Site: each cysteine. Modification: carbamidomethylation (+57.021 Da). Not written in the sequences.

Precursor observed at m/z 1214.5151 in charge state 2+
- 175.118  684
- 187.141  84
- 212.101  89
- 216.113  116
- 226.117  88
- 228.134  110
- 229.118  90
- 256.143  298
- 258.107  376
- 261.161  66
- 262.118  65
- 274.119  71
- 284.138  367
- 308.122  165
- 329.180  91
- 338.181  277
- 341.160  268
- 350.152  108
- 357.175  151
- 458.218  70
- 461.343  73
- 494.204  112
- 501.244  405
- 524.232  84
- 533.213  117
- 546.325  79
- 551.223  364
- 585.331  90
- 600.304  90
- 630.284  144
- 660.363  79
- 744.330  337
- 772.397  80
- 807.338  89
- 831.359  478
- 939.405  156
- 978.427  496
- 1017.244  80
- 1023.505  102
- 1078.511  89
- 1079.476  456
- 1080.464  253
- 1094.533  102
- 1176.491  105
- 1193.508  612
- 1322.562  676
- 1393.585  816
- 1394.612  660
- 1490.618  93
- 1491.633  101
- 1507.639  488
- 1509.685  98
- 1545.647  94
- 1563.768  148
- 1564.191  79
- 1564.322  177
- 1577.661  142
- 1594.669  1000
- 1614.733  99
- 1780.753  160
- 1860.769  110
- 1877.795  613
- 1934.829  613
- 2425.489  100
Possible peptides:
1) SGYWGPWSNAENTFSNEYYR (0.99)
Modifications: none | Formula: C111H142N28O35 | Bonds covered: 17 of 19 | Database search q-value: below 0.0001 | Observed mass: 2427.016 Da | Stretches of unproven order: S1-Y3
Marked peaks: 175.118 (y1); 338.181 (y2); 501.244 (y3); 630.284 (y4); 744.330 (y5); 831.359 (y6); 978.427 (y7); 1079.476 (y8); 1193.508 (y9); 1322.562 (y10); 1393.585 (y11); 1507.639 (y12); 1594.669 (y13); 1780.753 (y14); 1877.795 (y15); 939.405 (y15^2); 1934.829 (y16); 308.122 (b3); 494.204 (b4); 551.223 (b5); 1176.491 (y9-NH3); 1490.618 (y12-NH3); 1577.661 (y13-NH3); 1860.769 (y15-NH3); 533.213 (b5-H2O); 256.143 (int(PW-CO)); 274.119 (int(WS)); 284.138 (int(PW)); 341.160 (int(WGP)); 350.152 (int(YW)); 1491.633 (y12-NH3 isotope)

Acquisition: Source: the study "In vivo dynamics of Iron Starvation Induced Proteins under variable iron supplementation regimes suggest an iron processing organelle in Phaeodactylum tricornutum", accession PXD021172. Sample: Phaeodactylum tricornutum. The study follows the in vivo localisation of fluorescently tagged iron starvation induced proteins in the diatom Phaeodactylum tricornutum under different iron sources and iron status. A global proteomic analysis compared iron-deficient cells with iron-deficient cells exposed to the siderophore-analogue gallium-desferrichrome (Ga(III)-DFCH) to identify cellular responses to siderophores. Experimental condition: material: cells. Proteins were digested with trypsin. Instrument: Q Exactive Plus.